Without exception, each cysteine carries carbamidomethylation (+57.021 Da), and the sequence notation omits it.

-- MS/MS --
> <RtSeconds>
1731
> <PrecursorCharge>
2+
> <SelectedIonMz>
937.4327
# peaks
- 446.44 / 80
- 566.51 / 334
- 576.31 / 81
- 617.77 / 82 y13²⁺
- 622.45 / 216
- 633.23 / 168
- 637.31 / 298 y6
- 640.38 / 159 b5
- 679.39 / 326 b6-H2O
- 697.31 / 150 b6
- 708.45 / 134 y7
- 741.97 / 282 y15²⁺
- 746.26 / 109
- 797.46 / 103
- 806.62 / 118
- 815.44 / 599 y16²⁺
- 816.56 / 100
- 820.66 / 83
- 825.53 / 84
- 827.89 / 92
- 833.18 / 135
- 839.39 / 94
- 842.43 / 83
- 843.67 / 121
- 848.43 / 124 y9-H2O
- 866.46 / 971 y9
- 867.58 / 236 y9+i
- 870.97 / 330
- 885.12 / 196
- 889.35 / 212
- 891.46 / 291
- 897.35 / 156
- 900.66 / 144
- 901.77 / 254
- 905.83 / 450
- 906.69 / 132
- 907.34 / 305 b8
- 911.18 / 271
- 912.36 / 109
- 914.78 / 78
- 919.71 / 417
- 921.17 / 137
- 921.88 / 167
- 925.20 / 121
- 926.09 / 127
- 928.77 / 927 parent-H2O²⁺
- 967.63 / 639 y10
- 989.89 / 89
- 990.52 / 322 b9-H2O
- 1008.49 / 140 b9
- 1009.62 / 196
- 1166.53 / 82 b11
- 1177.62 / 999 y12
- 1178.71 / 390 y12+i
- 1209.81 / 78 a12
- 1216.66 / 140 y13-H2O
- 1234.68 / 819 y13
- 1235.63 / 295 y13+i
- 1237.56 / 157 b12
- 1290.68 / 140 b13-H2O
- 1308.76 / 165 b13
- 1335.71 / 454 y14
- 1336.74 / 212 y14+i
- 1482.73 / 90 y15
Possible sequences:
  MIFM[+15.9949]TGPLTGTAASCSGR (98%)
PTMs: oxidation on M4 | Calculated mass: 1872.8532 Da | Precursor error: -1.3 ppm | Explained intensity: 62% | Observed mass: 1872.851 Da | Residues the ladder does not order: M1-I2, P7-L8, G10-T11, S14-R18

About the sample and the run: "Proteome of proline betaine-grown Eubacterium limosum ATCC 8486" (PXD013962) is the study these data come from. The specimen is from Eubacterium limosum. Sample details: strain: ATCC 8486; material: cells; medium: defined medium with 50 mM proline betaine; treatment: growth substrate proline betaine. Protein cleavage by trypsin. The mass spectrometer used for acquisition was Orbitrap Fusion. Low-resolution MS/MS; allow 0.5 m/z on fragment masses.